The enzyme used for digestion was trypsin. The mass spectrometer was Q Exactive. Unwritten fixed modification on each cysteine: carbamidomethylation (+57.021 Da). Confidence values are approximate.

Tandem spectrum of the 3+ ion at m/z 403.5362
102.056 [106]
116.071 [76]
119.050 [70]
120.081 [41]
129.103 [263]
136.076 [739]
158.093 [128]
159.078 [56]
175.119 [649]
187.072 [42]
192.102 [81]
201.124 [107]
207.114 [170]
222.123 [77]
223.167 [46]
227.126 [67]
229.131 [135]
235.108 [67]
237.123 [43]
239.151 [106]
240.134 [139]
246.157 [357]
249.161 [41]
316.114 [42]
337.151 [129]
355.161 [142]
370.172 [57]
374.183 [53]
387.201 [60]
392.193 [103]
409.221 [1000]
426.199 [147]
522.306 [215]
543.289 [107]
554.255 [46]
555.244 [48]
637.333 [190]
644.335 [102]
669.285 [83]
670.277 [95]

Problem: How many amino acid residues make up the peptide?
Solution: It contains 10 residues.

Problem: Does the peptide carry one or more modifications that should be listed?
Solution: Negative.

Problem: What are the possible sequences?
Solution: QKDAEDIYAR
Confidence: high

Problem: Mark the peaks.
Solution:
* 409.221 = y_3
* 136.076 = immonium Y
* 175.119 = y_1
* 246.157 = y_2
* 522.306 = y_4
* 637.333 = y_5
* 207.114 = internal YA-CO
* 426.199 = b_4-NH3
* 355.161 = b_3-NH3
* 240.134 = b_2-NH3
* 229.131 = y_2-NH3
* 158.093 = y_1-NH3
* 239.151 = b_2-H2O
* 102.056 = immonium E
* 392.193 = y_3-NH3
* 670.277 = b_6-NH3
* 669.285 = b_6-H2O
* 235.108 = internal YA
* 159.078 = internal DA-CO
* 555.244 = b_5-NH3
* 554.255 = b_5-H2O
* 316.114 = internal DAE
* 187.072 = internal DA

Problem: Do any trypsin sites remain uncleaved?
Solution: 1 missed: after K2.

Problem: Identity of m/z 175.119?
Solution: m/z 175.119, ion y_1, the last residue (R), charge 1+.

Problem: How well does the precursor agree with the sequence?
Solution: +2.9 ppm, based on a calculated m/z of 403.5350.

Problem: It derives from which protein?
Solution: Probable tRNA sulfurtransferase (thiI, A0AA87TEW9, Treponema medium), residues 358 to 367.